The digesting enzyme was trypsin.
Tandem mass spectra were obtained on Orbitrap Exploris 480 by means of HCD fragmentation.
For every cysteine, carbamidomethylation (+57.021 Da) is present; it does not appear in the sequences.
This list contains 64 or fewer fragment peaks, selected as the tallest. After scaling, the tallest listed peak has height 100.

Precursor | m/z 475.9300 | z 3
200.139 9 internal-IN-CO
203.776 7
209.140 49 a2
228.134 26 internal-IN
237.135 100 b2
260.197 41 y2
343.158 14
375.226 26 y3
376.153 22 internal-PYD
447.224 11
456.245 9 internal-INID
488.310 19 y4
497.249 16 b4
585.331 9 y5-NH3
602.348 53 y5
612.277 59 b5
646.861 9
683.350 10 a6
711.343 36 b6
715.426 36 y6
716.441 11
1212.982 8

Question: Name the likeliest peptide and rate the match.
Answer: HVPYDVINIDLK
Reliability: 99%